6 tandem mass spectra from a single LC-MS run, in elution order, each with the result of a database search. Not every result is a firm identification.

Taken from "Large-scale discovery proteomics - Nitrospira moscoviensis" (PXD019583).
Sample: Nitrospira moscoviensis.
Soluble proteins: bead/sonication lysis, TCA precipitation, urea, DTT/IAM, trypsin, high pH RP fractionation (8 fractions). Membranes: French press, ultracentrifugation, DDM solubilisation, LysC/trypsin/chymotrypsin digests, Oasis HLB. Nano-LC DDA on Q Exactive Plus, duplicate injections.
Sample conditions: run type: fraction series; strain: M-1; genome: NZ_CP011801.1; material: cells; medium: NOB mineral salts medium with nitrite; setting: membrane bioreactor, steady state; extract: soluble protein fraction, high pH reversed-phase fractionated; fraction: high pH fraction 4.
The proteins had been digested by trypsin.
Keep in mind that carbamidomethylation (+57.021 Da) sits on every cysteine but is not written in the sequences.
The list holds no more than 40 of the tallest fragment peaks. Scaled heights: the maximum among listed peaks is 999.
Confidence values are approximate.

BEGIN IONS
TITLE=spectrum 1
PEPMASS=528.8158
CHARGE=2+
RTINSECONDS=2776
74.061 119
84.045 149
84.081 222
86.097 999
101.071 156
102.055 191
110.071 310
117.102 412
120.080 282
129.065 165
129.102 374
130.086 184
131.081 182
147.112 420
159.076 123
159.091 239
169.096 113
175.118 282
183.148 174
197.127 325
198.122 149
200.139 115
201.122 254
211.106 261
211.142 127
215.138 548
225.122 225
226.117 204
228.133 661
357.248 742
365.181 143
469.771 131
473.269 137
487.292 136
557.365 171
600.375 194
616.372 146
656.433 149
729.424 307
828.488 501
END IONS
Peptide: ELGTVTVPIK - 90%
Explained intensity: 42%
From protein: Large ribosomal subunit protein bL9 (rplI, A0A0K2G6G8)
Protein positions: 122-131
Observed mass: 1055.617 Da
What each peak is:
74.06,imm T
84.05,imm E-H2O
84.08,imm K-NH3
86.10,imm L/I
102.06,a1+
129.10,y1-H2O+
130.09,y1-NH3+
147.11,y1+
215.14,a2+
225.12,b2-H2O+
357.25,y3+
557.37,y5+
656.43,y6+

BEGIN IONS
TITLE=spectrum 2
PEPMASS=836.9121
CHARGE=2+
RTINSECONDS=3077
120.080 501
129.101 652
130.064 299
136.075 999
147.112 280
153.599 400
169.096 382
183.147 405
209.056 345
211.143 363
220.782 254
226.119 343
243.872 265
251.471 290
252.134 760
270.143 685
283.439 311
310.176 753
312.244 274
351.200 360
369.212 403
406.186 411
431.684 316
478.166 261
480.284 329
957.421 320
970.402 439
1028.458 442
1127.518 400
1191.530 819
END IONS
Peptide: LPATVYAGTM(ox)GDAVYK - 90%
Explained intensity: 55%
From protein: BNR repeat protein (NITMOv2_0429, A0A0K2G7F3)
Protein positions: 87-102
Observed mass: 1671.810 Da
What each peak is:
129.10,y1-H2O+
136.08,imm Y
147.11,y1+
183.15,a2+
211.14,b2+
252.13,int. PAT-H2O
270.14,int. PAT
310.18,y2+
369.21,int. PATV
480.28,y4+
957.42,y9+
1028.46,y10+
1191.53,y11+

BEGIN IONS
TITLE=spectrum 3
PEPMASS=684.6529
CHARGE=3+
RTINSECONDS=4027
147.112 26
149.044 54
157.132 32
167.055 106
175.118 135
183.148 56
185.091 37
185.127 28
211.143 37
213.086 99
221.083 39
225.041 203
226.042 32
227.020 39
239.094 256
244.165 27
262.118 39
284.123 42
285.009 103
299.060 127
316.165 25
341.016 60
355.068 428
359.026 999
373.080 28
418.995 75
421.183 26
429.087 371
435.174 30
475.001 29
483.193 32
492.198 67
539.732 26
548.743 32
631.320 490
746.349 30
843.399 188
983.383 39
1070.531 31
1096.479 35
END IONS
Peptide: LPDATMDHTNIPDPIMDR - 90%
Explained intensity: 25%
From protein: Serine acetyltransferase (cysE, A0A0K2GG70)
Protein positions: 175-192
Observed mass: 2050.937 Da
What each peak is:
175.12,y1+
183.15,a2+
211.14,b2+
284.12,int. PDA
316.17,y5++
421.18,y3+
539.73,b10-H2O++
548.74,b10++
631.32,y5+
746.35,y6+
843.40,y7+
1070.53,y9+
1096.48,b10+

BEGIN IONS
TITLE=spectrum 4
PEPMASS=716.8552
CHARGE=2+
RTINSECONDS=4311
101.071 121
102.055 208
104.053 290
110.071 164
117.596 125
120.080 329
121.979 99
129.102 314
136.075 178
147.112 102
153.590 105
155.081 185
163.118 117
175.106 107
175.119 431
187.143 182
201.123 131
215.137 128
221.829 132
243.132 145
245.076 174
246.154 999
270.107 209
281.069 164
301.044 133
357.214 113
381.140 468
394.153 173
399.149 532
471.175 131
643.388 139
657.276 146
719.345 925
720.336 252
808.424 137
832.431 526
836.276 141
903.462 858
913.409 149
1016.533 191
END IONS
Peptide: EDATIALGMIGDAR - 90%
Explained intensity: 52%
From protein: HEAT repeat domain-containing protein (NITMOv2_4500, A0A0K2GJ22)
Protein positions: 247-260
Observed mass: 1431.696 Da
What each peak is:
102.06,a1+
104.05,imm M
175.12,y1+
187.14,int. TI-CO
215.14,int. TI
245.08,b2+
246.15,y2+
399.15,b4-H2O+
719.35,y7+
832.43,y8+
903.46,y9+

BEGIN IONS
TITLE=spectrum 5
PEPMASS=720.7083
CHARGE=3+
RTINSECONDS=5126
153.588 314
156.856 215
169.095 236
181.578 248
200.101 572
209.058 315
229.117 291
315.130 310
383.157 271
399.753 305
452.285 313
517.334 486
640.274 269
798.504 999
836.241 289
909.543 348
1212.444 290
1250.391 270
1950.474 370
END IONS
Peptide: AQDYSEAQLVEQPAIGLLSK - 60%
Observed mass: 2159.103 Da
What each peak is:
169.10,int. PA
200.10,b2+
229.12,int. VE
315.13,b3+
399.75,y8++
452.29,int. PAIGL
517.33,y5+
798.50,y8+
909.54,y9-NH3+

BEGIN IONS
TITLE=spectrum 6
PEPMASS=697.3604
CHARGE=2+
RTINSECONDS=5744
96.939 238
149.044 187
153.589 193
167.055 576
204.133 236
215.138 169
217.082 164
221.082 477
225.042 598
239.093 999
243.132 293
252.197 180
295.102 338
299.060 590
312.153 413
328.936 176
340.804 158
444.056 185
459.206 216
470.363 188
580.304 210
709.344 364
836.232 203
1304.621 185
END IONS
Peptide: DTIELIEQTFGK - 90%
Explained intensity: 21%
From protein: Putative Peptidase M16 (NITMOv2_4603, A0A0K2GJ59)
Protein positions: 310-321
Observed mass: 1392.706 Da
What each peak is:
204.13,y2+
217.08,b2+
312.15,b3-H2O+
459.21,b4+
580.30,y5+
709.34,y6+